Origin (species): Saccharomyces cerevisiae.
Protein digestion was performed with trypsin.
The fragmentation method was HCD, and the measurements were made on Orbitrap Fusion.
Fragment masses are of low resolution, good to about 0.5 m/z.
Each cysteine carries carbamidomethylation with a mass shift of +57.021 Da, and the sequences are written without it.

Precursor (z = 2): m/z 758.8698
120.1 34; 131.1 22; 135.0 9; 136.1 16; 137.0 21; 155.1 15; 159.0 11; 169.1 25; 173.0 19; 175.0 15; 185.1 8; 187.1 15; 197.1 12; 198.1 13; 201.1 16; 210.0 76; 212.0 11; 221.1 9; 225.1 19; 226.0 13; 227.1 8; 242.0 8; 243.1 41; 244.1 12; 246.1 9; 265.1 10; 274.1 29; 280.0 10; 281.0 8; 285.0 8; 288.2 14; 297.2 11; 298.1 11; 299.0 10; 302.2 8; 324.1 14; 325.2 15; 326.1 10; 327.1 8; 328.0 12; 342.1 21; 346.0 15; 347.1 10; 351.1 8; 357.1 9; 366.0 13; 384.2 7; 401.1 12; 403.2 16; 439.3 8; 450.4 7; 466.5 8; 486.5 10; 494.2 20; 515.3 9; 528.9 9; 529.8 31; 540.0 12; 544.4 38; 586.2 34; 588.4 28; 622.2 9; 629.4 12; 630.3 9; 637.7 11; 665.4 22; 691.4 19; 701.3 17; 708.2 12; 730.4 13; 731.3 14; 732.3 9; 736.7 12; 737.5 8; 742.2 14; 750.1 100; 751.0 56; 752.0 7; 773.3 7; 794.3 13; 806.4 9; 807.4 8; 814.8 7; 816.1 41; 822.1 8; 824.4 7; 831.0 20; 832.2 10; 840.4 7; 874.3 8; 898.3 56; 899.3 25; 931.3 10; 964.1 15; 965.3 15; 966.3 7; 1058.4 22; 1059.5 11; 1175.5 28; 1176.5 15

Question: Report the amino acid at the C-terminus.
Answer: That is lysine (K).

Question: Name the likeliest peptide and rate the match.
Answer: QNVPFHEFDTFK(+8)
P(correct): 99%

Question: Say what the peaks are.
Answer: 750.1 parent-H2O++; 243.1 b2+; 120.1 immonium F; 586.2 b5+; 1175.5 y9+; 588.4 y9++; 665.4 y5+; 137.0 y1-H2O+; 342.1 b3+; 225.1 b2-H2O+; 403.2 y3+; 1176.5 y9+ M+1; 325.2 b3-NH3+; 155.1 y1+; 324.1 b3-H2O+; 794.3 y6+; 931.3 y7+; 302.2 y2+; 285.0 y2-NH3+; 824.4 a7+